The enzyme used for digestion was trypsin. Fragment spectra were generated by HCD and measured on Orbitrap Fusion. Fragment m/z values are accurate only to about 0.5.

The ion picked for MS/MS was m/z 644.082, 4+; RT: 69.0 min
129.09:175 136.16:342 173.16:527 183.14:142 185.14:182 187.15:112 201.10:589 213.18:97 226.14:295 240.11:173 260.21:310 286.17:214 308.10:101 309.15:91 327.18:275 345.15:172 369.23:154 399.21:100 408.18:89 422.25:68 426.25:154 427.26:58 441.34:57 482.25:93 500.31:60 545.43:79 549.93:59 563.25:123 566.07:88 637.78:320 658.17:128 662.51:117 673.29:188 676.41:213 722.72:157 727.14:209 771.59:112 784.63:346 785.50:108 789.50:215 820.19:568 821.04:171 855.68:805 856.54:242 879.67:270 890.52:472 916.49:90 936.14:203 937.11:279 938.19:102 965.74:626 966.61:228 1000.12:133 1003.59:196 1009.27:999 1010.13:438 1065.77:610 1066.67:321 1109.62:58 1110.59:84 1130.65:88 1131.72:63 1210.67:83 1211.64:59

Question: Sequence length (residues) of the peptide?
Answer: It contains 24 residues.

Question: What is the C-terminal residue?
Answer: K, lysine.

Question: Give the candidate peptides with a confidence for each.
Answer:
1. GSVTVLSGYAADEITHCIRPQDIK, 99%

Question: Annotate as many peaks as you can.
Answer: 1009.27 [y18++] | 855.68 [y15++] | 965.74 [y17++] | 1065.77 [y19++] | 820.19 [y14++] | 173.16 [b4++] | 784.63 [y13++] | 136.16 [imm. Y] | 260.21 [y2+] | 226.14 [b3-H2O+] | 937.11 [y16++] | 327.18 [b4-H2O+] | 727.14 [y12++] | 129.09 [y1-H2O+] | 345.15 [b4+] | 426.25 [b5-H2O+] | 1000.12 [y18-H2O++] | 662.51 [y11++] | 1210.67 [y10+] | 1211.64 [y10+ isotope] | 427.26 [b5-H2O+ isotope] | 1109.62 [y9+]